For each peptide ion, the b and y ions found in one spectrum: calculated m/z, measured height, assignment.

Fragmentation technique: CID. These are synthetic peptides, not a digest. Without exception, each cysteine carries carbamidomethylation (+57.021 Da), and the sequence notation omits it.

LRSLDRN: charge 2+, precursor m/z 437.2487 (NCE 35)
(270.192, 400) b2
(289.162, 2000) y2
(357.224, 400) b3
(371.222, 3201) b6 2+
(380.707, 10000) y6 2+
(404.189, 1400) y3
(470.309, 200) b4
(517.273, 600) y4
(585.336, 3999) b5
(604.305, 1400) y5
(741.437, 200) b6

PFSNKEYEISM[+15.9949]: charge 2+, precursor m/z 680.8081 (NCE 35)
(245.128, 700) b2
(253.085, 5400) y2
(332.160, 300) b3
(366.169, 1500) y3
(446.203, 400) b4
(495.212, 800) y4
(498.227, 300) b8 2+
(554.769, 1000) b9 2+
(574.298, 1200) b5
(598.285, 1500) b10 2+
(632.282, 300) y10 2+
(658.275, 1200) y5
(703.341, 900) b6
(787.318, 500) y6
(866.404, 2400) b7
(915.413, 500) y7
(995.447, 3601) b8
(1029.456, 600) y8
(1108.531, 10000) b9
(1116.488, 3501) y9
(1195.563, 3401) b10
(1263.556, 500) y10

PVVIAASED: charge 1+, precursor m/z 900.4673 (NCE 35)
(296.197, 2094) b3
(409.281, 3721) b4
(421.157, 349) y4
(480.318, 5347) b5
(492.194, 1279) y5
(551.355, 10000) b6
(605.278, 3372) y6
(638.387, 7207) b7
(704.346, 1744) y7
(767.430, 9883) b8
(803.415, 116) y8

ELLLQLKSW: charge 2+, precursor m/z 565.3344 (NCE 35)
(205.097, 1700) y1
(243.134, 1700) b2
(292.129, 5200) y2
(331.187, 100) y5 2+
(356.218, 2400) b3
(387.729, 700) y6 2+
(420.224, 5400) y3
(444.271, 1500) y7 2+
(463.289, 300) b8 2+
(469.302, 2100) b4
(500.813, 800) y8 2+
(533.308, 10000) y4
(597.361, 1500) b5
(661.367, 9102) y5
(710.445, 3301) b6
(774.451, 5498) y6
(838.540, 3601) b7
(887.535, 3101) y7
(925.572, 3101) b8
(1000.619, 100) y8

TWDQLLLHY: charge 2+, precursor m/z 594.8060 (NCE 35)
(182.081, 200) y1
(288.134, 3701) b2
(319.140, 1500) y2
(403.161, 900) b3
(432.224, 1801) y3
(504.269, 3999) b8 2+
(531.220, 500) b4
(544.282, 500) y8 2+
(545.308, 3201) y4
(644.304, 1100) b5
(658.392, 1300) y5
(757.388, 800) b6
(786.451, 1300) y6
(870.472, 600) b7
(901.478, 10000) y7
(1007.531, 700) b8

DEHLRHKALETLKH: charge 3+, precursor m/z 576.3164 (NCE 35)
(382.136, 253) b3
(458.741, 1266) b7 2+
(470.285, 253) y8 2+
(494.260, 506) b8 2+
(495.220, 1519) b4
(498.303, 380) y4
(538.814, 2279) y9 2+
(550.802, 759) b9 2+
(615.323, 759) b10 2+
(616.865, 253) y10 2+
(627.346, 253) y5
(651.321, 380) b5
(665.847, 633) b11 2+
(673.407, 506) y11 2+
(722.389, 6836) b12 2+
(740.430, 506) y6
(741.936, 380) y12 2+
(786.436, 10000) b13 2+
(788.380, 886) b6
(811.467, 633) y7
(916.475, 253) b7
(1100.596, 127) b9

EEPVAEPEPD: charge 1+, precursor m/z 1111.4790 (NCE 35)
(356.145, 200) b3
(457.193, 4399) y4
(526.251, 700) b5
(586.235, 1100) y5
(655.293, 6602) b6
(657.273, 1801) y6
(752.346, 200) b7
(853.394, 10000) y8
(881.389, 6401) b8
(978.441, 1400) b9
(982.436, 200) y9

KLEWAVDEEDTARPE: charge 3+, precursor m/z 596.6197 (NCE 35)
(245.113, 2300) y2
(287.153, 100) y5 2+
(344.667, 200) y6 2+
(364.211, 100) b6 2+
(371.229, 400) b3
(401.214, 1100) y3
(409.188, 100) y7 2+
(421.724, 100) b7 2+
(472.251, 1500) y4
(473.709, 500) y8 2+
(486.245, 500) b8 2+
(531.223, 600) y9 2+
(550.767, 1700) b9 2+
(557.308, 400) b4
(573.299, 800) y5
(580.757, 400) y10 2+
(608.280, 300) b10 2+
(628.345, 500) b5
(658.804, 2000) b11 2+
(688.326, 1200) y6
(694.322, 900) b12 2+
(709.315, 200) y12 2+
(727.414, 2000) b6
(772.373, 10000) b13 2+
(773.836, 1801) y13 2+
(817.369, 400) y7
(820.899, 2200) b14 2+
(830.378, 200) y14 2+
(842.441, 500) b7
(971.483, 600) b8
(1100.526, 300) b9

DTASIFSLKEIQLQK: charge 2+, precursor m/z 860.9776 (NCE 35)
(275.171, 500) y2
(288.119, 200) b3
(375.151, 800) b4
(388.255, 1400) y3
(482.261, 200) b9 2+
(488.235, 400) b5
(500.314, 300) y8 2+
(516.314, 1899) y4
(543.830, 300) y9 2+
(546.782, 100) b10 2+
(617.364, 2400) y10 2+
(629.398, 2700) y5
(635.304, 700) b6
(667.354, 300) b12 2+
(673.906, 1600) y11 2+
(717.422, 2900) y12 2+
(722.336, 600) b7
(723.896, 700) b13 2+
(752.940, 2600) y13 2+
(758.441, 5601) y6
(787.925, 200) b14 2+
(803.464, 4199) y14 2+
(835.420, 1000) b8
(886.536, 5801) y7
(963.515, 200) b9
(999.620, 3301) y8
(1086.652, 7798) y9
(1092.557, 2700) b10
(1205.641, 2800) b11
(1233.720, 10000) y10
(1333.700, 2100) b12
(1346.804, 1200) y11
(1433.836, 600) y12
(1446.784, 1400) b13
(1504.873, 100) y13
(1574.842, 800) b14

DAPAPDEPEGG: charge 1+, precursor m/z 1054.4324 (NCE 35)
(359.156, 600) y4
(488.199, 300) y5
(696.284, 2900) b7
(700.278, 7798) y7
(771.316, 200) y8
(793.336, 200) b8
(868.368, 10000) y9
(922.379, 700) b9
(939.405, 400) y10
(979.400, 500) b10

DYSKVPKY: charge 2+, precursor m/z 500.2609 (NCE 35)
(182.081, 1807) y1
(279.098, 2771) b2
(297.150, 241) b5 2+
(310.176, 1205) y2
(317.700, 241) y5 2+
(361.216, 2529) y6 2+
(366.130, 1326) b3
(407.229, 7832) y3
(409.724, 844) b7 2+
(442.747, 9878) y7 2+
(506.297, 1807) y4
(593.293, 6626) b5
(634.392, 2048) y5
(690.346, 844) b6
(721.424, 10000) y6
(818.441, 1807) b7

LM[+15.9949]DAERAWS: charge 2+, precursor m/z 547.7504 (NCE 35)
(261.127, 900) b2
(292.129, 500) y2
(376.154, 500) b3
(402.189, 400) b7 2+
(447.191, 300) b4
(491.208, 500) y8 2+
(495.229, 10000) b8 2+
(519.267, 600) y4
(576.233, 200) b5
(648.310, 800) y5
(719.347, 600) y6
(732.334, 500) b6
(803.372, 1899) b7
(834.374, 3701) y7
(981.409, 200) y8
(989.451, 300) b8

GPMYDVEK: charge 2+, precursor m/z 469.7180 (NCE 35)
(147.113, 300) y1
(155.081, 1600) b2
(276.155, 300) y2
(286.122, 1000) b3
(375.224, 1100) y3
(392.681, 2100) y6 2+
(441.207, 3501) y7 2+
(449.185, 600) b4
(490.251, 2300) y4
(564.212, 800) b5
(653.314, 10000) y5
(663.281, 400) b6
(784.355, 8198) y6
(792.323, 800) b7